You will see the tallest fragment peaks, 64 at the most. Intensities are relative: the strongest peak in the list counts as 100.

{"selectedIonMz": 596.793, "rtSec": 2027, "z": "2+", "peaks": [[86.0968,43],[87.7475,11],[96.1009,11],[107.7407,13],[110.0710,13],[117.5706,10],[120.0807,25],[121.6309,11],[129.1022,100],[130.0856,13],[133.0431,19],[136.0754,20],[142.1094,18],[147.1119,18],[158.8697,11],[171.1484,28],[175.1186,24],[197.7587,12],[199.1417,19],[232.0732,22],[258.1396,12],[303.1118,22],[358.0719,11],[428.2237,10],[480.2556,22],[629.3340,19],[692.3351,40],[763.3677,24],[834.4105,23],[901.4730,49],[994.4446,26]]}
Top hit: VVC(cam)AAPDFSAR (0.99)
Formula: C51H81N15O16S; Bonds covered: 6 of 10; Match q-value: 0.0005; From protein: FAD-binding domain-containing protein (ASPBRDRAFT_70072, A0A1L9U2S0); Species: Aspergillus brasiliensis; Measured neutral mass: 1191.571 Da; Order not fixed by the main ion series: P6-D7, F8-A10
Ions assigned:
m/z 692.3351: y6
m/z 171.1484: a2
m/z 994.4446: y9
m/z 120.0807: imm F
m/z 175.1186: y1
m/z 763.3677: y7
m/z 834.4105: y8
m/z 480.2556: y4
m/z 303.1118: internal C(cam)AA
m/z 199.1417: b2
m/z 133.0431: imm C(cam)

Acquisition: The sample was sourced from Aspergillus brasiliensis CBS 101740. Recorded for this sample: strain: CBS 101740; material: conidia; treatment: pulsed light; dose: 1.24 J/cm2. Digestion of the proteins employed trypsin. Data acquired on Q Exactive HF.